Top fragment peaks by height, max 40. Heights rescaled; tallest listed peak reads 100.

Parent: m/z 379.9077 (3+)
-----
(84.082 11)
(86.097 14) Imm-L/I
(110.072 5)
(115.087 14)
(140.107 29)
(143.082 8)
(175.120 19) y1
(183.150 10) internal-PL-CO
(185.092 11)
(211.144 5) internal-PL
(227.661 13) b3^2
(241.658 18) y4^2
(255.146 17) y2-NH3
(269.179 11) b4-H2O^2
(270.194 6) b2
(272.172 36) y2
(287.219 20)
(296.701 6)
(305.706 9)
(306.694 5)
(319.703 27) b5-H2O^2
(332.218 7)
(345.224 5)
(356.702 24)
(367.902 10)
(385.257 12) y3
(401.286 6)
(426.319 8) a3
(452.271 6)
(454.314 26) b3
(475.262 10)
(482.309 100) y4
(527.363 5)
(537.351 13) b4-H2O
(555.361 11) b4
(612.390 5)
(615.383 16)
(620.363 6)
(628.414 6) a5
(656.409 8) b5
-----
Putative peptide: RLK[+56.0262]TTPLPR
Posterior probability: 0.90
Calculated mass: 1136.7030 Da; Precursor error: -1.5 ppm; Bonds covered: 7 of 8; Protein: Haloacid dehalogenase-like hydrolase domain-containing 5 (HDHD5, Q9BXW7); Precursor neutral mass: 1136.701 Da; Order not shown by the fragments: R1-L2

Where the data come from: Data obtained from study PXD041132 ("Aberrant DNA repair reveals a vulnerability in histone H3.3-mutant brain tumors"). Sample origin: Homo sapiens. Conditions of this sample: strain: U2OS; material: cells (histone gel bands from total extract). Digestion was done with trypsin. Run on Q Exactive HF, fragmented with HCD.